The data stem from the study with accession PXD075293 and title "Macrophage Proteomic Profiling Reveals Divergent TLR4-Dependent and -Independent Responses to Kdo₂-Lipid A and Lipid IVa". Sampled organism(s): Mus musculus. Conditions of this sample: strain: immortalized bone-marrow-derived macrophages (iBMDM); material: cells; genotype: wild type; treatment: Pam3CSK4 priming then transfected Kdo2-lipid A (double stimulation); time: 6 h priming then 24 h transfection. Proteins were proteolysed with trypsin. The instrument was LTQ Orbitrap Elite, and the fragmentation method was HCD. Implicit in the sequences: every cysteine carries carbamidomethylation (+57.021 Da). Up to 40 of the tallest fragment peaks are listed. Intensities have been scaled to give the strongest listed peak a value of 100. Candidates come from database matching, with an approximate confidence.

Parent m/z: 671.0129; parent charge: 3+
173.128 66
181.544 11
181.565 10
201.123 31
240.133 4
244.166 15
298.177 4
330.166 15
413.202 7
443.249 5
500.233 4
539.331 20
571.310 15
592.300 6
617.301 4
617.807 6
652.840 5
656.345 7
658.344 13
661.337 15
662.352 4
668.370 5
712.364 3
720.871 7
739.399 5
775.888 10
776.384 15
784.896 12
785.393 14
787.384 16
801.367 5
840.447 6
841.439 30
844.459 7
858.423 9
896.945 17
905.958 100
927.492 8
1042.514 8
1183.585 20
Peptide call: TVELQEKPDLAESPTEPK - 0.99
Error: +0.6 ppm
Explained intensity: 72%
Bond coverage: 11 of 17
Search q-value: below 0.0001
Species: Mus musculus
Order taken from the database: T1-V2, P8-L10, P14-E16, P17-K18
Peak annotations: 173.128 a2 | 201.123 b2 | 244.166 y2 | 330.166 b3 | 443.249 b4 | 571.310 b5 | 592.300 y11²⁺ | 656.345 y12²⁺ | 658.344 y6 | 720.871 b13²⁺ | 775.888 y14-H2O²⁺ | 776.384 y14-NH3²⁺ | 784.896 y14²⁺ | 785.393 y14²⁺ iso1 | 787.384 y7 | 841.439 y15²⁺ | 858.423 y8 | 905.958 y16²⁺ | 1183.585 y11
Probably co-isolated: SPLDSTAEPPAVR (2+), giving 298.177 b3 | 413.202 b4 | 500.233 b5 | 539.331 y5 | 668.370 y6 | 801.367 b8 | 927.492 y9 | 1042.514 y10